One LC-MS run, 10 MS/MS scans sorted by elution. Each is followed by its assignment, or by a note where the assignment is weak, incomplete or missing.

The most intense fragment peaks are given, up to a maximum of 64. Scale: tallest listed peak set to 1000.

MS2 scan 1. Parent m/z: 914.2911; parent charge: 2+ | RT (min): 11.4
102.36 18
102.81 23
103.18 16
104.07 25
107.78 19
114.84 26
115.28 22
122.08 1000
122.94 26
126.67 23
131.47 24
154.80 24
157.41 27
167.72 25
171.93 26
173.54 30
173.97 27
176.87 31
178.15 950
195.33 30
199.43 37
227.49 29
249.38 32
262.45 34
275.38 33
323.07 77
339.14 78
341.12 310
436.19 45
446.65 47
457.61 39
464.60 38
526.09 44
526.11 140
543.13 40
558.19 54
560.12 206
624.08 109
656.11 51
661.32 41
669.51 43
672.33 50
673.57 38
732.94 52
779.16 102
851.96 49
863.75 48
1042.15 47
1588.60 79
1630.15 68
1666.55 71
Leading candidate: none found
Precursor neutral mass: 1826.568 Da

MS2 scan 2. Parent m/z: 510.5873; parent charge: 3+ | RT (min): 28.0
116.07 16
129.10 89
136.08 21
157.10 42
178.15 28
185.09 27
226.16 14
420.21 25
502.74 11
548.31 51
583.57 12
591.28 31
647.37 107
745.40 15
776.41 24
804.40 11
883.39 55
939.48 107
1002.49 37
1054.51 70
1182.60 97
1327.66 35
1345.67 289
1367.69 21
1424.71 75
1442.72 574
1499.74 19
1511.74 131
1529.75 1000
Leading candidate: SPYKDYEVKKEGS [confident, 99%]
Modified residues: none; Formula: C68H104N16O24; Precursor neutral mass: 1528.740 Da
Peak annotations:
116.07 16 "none"
129.10 89 "none"
136.08 21 "Imm-Y"
157.10 42 "a2"
178.15 28 "none"
185.09 27 "b2"
226.16 14 "none"
420.21 25 "y4"
502.74 11 "none"
548.31 51 "y5"
583.57 12 "none"
591.28 31 "b5"
647.37 107 "y6"
745.40 15 "none"
776.41 24 "y7"
804.40 11 "none"
883.39 55 "b7"
939.48 107 "y8"
1002.49 37 "none"
1054.51 70 "y9"
1182.60 97 "y10"
1327.66 35 "y11-H2O"
1345.67 289 "y11"
1367.69 21 "b11"
1424.71 75 "b12"
1442.72 574 "y12"
1499.74 19 "none"
1511.74 131 "none"
1529.75 1000 "prec"

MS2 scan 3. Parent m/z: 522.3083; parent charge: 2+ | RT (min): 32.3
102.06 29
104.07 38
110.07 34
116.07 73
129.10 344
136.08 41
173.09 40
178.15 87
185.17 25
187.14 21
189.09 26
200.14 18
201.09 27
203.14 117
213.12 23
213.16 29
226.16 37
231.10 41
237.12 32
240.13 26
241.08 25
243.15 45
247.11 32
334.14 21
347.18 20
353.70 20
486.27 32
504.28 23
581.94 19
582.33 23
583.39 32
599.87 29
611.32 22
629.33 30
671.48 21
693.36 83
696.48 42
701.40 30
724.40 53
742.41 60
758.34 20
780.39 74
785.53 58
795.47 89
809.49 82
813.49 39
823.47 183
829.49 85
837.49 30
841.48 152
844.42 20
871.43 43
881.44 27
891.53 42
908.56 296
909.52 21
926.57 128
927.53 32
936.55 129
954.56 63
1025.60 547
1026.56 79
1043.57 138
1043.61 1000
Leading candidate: EENKKIVLA [confident, 98%]
Modified residues: none; Formula: C46H82N12O15; Precursor neutral mass: 1042.602 Da
Peak annotations:
102.06 29 "a1"
104.07 38 "none"
110.07 34 "none"
116.07 73 "none"
129.10 344 "none"
136.08 41 "none"
173.09 40 "none"
178.15 87 "none"
185.17 25 "none"
187.14 21 "none"
189.09 26 "none"
200.14 18 "none"
201.09 27 "none"
203.14 117 "y2"
213.12 23 "none"
213.16 29 "none"
226.16 37 "none"
231.10 41 "a2"
237.12 32 "none"
240.13 26 "none"
241.08 25 "b2-H2O"
243.15 45 "none"
247.11 32 "none"
334.14 21 "none"
347.18 20 "none"
353.70 20 "none"
486.27 32 "none"
504.28 23 "none"
581.94 19 "none"
582.33 23 "none"
583.39 32 "none"
599.87 29 "none"
611.32 22 "b5-H2O"
629.33 30 "b5"
671.48 21 "y6"
693.36 83 "none"
696.48 42 "none"
701.40 30 "none"
724.40 53 "b6-H2O"
742.41 60 "b6"
758.34 20 "none"
780.39 74 "none"
785.53 58 "y7"
795.47 89 "none"
809.49 82 "none"
813.49 39 "a7"
823.47 183 "b7-H2O"
829.49 85 "none"
837.49 30 "none"
841.48 152 "b7"
844.42 20 "none"
871.43 43 "none"
881.44 27 "none"
891.53 42 "none"
908.56 296 "none"
909.52 21 "none"
926.57 128 "a8"
927.53 32 "none"
936.55 129 "b8-H2O"
954.56 63 "b8"
1025.60 547 "none"
1026.56 79 "none"
1043.57 138 "none"
1043.61 1000 "prec"

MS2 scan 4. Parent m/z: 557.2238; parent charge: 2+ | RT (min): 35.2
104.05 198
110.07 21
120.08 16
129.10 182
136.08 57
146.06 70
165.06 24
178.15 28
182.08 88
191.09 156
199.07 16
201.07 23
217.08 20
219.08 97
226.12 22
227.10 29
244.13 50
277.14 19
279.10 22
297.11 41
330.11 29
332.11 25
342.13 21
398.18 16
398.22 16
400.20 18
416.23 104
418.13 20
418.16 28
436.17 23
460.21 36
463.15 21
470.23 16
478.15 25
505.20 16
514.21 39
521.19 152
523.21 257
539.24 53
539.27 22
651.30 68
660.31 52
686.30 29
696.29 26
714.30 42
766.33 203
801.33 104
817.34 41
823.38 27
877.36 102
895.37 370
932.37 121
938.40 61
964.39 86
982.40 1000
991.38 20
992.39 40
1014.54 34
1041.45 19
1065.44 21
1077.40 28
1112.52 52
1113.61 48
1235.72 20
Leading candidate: no peptide assigned
Precursor neutral mass: 1112.433 Da

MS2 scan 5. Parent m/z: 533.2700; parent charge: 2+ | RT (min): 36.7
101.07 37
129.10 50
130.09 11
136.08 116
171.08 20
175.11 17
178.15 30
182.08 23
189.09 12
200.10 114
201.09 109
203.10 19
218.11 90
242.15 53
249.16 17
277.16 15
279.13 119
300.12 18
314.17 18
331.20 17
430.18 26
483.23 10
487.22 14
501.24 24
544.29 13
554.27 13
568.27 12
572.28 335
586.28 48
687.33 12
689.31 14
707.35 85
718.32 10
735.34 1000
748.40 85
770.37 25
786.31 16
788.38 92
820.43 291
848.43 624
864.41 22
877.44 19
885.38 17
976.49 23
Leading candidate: RENTAYIQA [probable, 95%]
Modified residues: none; Formula: C45H72N14O16; Precursor neutral mass: 1064.525 Da
Peak annotations:
101.07 37 "Imm-Q"
129.10 50 "none"
130.09 11 "none"
136.08 116 "Imm-Y"
171.08 20 "none"
175.11 17 "none"
178.15 30 "none"
182.08 23 "none"
189.09 12 "none"
200.10 114 "y2-H2O"
201.09 109 "y2-NH3"
203.10 19 "none"
218.11 90 "y2"
242.15 53 "IQ internal"
249.16 17 "YI-CO internal"
277.16 15 "YI internal"
279.13 119 "none"
300.12 18 "none"
314.17 18 "y3-NH3"
331.20 17 "y3"
430.18 26 "none"
483.23 10 "b4-H2O"
487.22 14 "none"
501.24 24 "b4"
544.29 13 "a5"
554.27 13 "b5-H2O"
568.27 12 "none"
572.28 335 "b5"
586.28 48 "none"
687.33 12 "none"
689.31 14 "none"
707.35 85 "a6"
718.32 10 "b6-NH3"
735.34 1000 "b6"
748.40 85 "none"
770.37 25 "none"
786.31 16 "none"
788.38 92 "none"
820.43 291 "a7"
848.43 624 "b7"
864.41 22 "none"
877.44 19 "none"
885.38 17 "none"
976.49 23 "b8"

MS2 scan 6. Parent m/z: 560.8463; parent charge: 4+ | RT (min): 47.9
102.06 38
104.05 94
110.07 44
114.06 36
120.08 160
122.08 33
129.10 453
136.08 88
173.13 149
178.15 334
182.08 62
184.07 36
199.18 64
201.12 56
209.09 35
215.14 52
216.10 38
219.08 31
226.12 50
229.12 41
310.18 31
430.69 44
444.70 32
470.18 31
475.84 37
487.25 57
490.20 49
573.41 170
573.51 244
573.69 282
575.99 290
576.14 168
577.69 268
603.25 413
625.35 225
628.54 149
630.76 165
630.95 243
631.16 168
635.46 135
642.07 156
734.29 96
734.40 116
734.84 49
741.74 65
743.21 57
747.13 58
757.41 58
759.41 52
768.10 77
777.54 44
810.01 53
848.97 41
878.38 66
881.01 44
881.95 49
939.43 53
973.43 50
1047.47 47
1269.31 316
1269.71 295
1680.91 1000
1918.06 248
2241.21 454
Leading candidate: none found
Precursor neutral mass: 2239.356 Da

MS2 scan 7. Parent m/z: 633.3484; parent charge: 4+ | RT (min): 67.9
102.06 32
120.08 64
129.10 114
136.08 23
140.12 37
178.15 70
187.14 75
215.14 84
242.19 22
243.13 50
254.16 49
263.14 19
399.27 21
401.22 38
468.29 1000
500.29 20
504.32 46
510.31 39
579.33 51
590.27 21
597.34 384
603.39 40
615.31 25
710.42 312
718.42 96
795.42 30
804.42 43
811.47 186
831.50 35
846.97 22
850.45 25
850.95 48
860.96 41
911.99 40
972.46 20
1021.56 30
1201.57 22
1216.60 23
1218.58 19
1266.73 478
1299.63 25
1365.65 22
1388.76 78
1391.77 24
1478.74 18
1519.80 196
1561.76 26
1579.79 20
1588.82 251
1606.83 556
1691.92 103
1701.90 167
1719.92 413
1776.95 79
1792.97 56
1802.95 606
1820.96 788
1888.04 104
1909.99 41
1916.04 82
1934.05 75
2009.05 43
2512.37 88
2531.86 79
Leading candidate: KIYVVDLSNERAMSLTIEPRPV [confident, 99%]
Modified residues: none; Formula: C112H188N30O34S; Precursor neutral mass: 2529.364 Da
Peak annotations:
102.06 32 "Imm-E"
120.08 64 "none"
129.10 114 "none"
136.08 23 "Imm-Y"
140.12 37 "none"
178.15 70 "none"
187.14 75 "none"
215.14 84 "y2"
242.19 22 "b2"
243.13 50 "IE internal"
254.16 49 "PR internal"
263.14 19 "YV internal"
399.27 21 "none"
401.22 38 "none"
468.29 1000 "y4"
500.29 20 "none"
504.32 46 "b4"
510.31 39 "none"
579.33 51 "y5-H2O"
590.27 21 "none"
597.34 384 "y5"
603.39 40 "b5"
615.31 25 "none"
710.42 312 "y6"
718.42 96 "b6"
795.42 30 "none"
804.42 43 "none"
811.47 186 "y7"
831.50 35 "b7"
846.97 22 "none"
850.45 25 "y15++"
850.95 48 "y15++ isotope"
860.96 41 "none"
911.99 40 "none"
972.46 20 "none"
1021.56 30 "none"
1201.57 22 "none"
1216.60 23 "none"
1218.58 19 "none"
1266.73 478 "none"
1299.63 25 "none"
1365.65 22 "none"
1388.76 78 "b12"
1391.77 24 "none"
1478.74 18 "none"
1519.80 196 "b13"
1561.76 26 "none"
1579.79 20 "none"
1588.82 251 "b14-H2O"
1606.83 556 "b14"
1691.92 103 "a15"
1701.90 167 "b15-H2O"
1719.92 413 "b15"
1776.95 79 "none"
1792.97 56 "a16"
1802.95 606 "b16-H2O"
1820.96 788 "b16"
1888.04 104 "none"
1909.99 41 "y17-H2O"
1916.04 82 "b17-H2O"
1934.05 75 "b17"
2009.05 43 "y18-H2O"
2512.37 88 "none"
2531.86 79 "none"

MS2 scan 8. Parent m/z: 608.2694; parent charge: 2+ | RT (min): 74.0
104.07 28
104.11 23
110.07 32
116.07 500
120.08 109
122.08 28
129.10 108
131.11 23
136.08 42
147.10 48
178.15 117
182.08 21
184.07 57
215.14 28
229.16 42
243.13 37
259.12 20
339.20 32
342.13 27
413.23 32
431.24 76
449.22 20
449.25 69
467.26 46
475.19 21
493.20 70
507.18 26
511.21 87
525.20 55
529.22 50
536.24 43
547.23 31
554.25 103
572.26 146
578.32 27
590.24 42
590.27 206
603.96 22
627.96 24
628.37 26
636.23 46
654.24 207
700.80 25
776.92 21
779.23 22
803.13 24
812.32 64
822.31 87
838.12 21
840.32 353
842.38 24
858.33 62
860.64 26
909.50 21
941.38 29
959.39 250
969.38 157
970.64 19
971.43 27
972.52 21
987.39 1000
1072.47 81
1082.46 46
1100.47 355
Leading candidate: EEEHEWFIP [probable, 95%]
Modified residues: none; Formula: C57H74N12O18; Precursor neutral mass: 1214.524 Da
Peak annotations:
104.07 28 "none"
104.11 23 "none"
110.07 32 "Imm-H"
116.07 500 "y1"
120.08 109 "Imm-F"
122.08 28 "none"
129.10 108 "none"
131.11 23 "none"
136.08 42 "none"
147.10 48 "none"
178.15 117 "none"
182.08 21 "none"
184.07 57 "none"
215.14 28 "none"
229.16 42 "y2"
243.13 37 "none"
259.12 20 "none"
339.20 32 "none"
342.13 27 "none"
413.23 32 "none"
431.24 76 "none"
449.22 20 "none"
449.25 69 "none"
467.26 46 "none"
475.19 21 "none"
493.20 70 "none"
507.18 26 "b4-H2O"
511.21 87 "none"
525.20 55 "b4"
529.22 50 "none"
536.24 43 "none"
547.23 31 "none"
554.25 103 "none"
572.26 146 "none"
578.32 27 "none"
590.24 42 "none"
590.27 206 "none"
603.96 22 "none"
627.96 24 "none"
628.37 26 "none"
636.23 46 "b5-H2O"
654.24 207 "b5"
700.80 25 "none"
776.92 21 "none"
779.23 22 "none"
803.13 24 "none"
812.32 64 "a6"
822.31 87 "b6-H2O"
838.12 21 "none"
840.32 353 "b6"
842.38 24 "none"
858.33 62 "none"
860.64 26 "none"
909.50 21 "none"
941.38 29 "none"
959.39 250 "a7"
969.38 157 "b7-H2O"
970.64 19 "none"
971.43 27 "none"
972.52 21 "none"
987.39 1000 "b7"
1072.47 81 "a8"
1082.46 46 "b8-H2O"
1100.47 355 "b8"

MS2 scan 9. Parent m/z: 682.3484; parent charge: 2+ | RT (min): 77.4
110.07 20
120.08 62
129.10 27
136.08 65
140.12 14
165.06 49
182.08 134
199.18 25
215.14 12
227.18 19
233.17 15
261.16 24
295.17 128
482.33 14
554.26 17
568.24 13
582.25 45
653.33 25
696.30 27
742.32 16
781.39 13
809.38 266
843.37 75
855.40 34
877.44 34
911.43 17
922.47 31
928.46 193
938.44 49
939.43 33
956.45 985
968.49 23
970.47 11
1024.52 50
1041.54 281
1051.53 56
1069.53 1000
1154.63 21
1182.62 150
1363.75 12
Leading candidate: LTDDHVQFLIY [confident, 98%]
Modified residues: none; Formula: C64H94N14O19; Precursor neutral mass: 1362.682 Da
Peak annotations:
110.07 20 "Imm-H"
120.08 62 "Imm-F"
129.10 27 "none"
136.08 65 "Imm-Y"
140.12 14 "none"
165.06 49 "none"
182.08 134 "y1"
199.18 25 "LI-CO internal"
215.14 12 "b2"
227.18 19 "LI internal"
233.17 15 "FL-CO internal"
261.16 24 "FL internal"
295.17 128 "y2"
482.33 14 "none"
554.26 17 "a5"
568.24 13 "none"
582.25 45 "b5"
653.33 25 "none"
696.30 27 "none"
742.32 16 "none"
781.39 13 "a7"
809.38 266 "b7"
843.37 75 "none"
855.40 34 "none"
877.44 34 "none"
911.43 17 "none"
922.47 31 "none"
928.46 193 "a8"
938.44 49 "b8-H2O"
939.43 33 "b8-NH3"
956.45 985 "b8"
968.49 23 "none"
970.47 11 "none"
1024.52 50 "none"
1041.54 281 "a9"
1051.53 56 "b9-H2O"
1069.53 1000 "b9"
1154.63 21 "a10"
1182.62 150 "b10"
1363.75 12 "none"

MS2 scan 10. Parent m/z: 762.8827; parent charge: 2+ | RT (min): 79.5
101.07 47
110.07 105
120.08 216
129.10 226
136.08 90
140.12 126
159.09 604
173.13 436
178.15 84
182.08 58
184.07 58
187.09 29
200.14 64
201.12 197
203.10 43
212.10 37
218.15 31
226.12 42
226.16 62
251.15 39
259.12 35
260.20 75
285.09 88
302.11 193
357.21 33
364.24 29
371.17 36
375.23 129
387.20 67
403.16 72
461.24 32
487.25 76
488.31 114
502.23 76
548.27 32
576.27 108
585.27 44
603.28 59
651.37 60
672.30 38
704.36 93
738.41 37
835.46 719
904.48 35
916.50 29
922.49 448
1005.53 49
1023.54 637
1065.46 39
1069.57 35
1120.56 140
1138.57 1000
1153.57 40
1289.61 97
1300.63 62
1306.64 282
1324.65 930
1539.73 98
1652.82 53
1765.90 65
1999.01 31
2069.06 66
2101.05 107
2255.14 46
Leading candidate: SLWDTSPSYIDKL [confident, 99%]
Modified residues: none; Formula: C70H105N15O23; Precursor neutral mass: 1523.751 Da
Peak annotations:
101.07 47 "none"
110.07 105 "none"
120.08 216 "none"
129.10 226 "none"
136.08 90 "Imm-Y"
140.12 126 "none"
159.09 604 "Imm-W"
173.13 436 "a2"
178.15 84 "none"
182.08 58 "none"
184.07 58 "none"
187.09 29 "none"
200.14 64 "none"
201.12 197 "b2"
203.10 43 "none"
212.10 37 "none"
218.15 31 "none"
226.12 42 "none"
226.16 62 "none"
251.15 39 "none"
259.12 35 "none"
260.20 75 "y2"
285.09 88 "none"
302.11 193 "WD internal"
357.21 33 "y3-H2O"
364.24 29 "none"
371.17 36 "none"
375.23 129 "y3"
387.20 67 "b3"
403.16 72 "WDT internal"
461.24 32 "PSYI internal"
487.25 76 "none"
488.31 114 "y4"
502.23 76 "b4"
548.27 32 "none"
576.27 108 "PSYID internal"
585.27 44 "b5-H2O"
603.28 59 "b5"
651.37 60 "y5"
672.30 38 "b6-H2O"
704.36 93 "PSYIDK internal"
738.41 37 "y6"
835.46 719 "y7"
904.48 35 "y8-H2O"
916.50 29 "none"
922.49 448 "y8"
1005.53 49 "y9-H2O"
1023.54 637 "y9"
1065.46 39 "none"
1069.57 35 "none"
1120.56 140 "y10-H2O"
1138.57 1000 "y10"
1153.57 40 "none"
1289.61 97 "none"
1300.63 62 "none"
1306.64 282 "y11-H2O"
1324.65 930 "y11"
1539.73 98 "none"
1652.82 53 "none"
1765.90 65 "none"
1999.01 31 "none"
2069.06 66 "none"
2101.05 107 "none"
2255.14 46 "none"

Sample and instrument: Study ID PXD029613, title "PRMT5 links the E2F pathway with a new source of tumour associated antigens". The specimen is from Homo sapiens. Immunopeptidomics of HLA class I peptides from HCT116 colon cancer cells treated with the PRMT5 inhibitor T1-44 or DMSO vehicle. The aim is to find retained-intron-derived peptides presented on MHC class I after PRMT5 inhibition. Experimental condition: strain: HCT116; material: colon cancer cells. The analysis was done without digesting the sample with a protease. Instrument used: Orbitrap Fusion Lumos.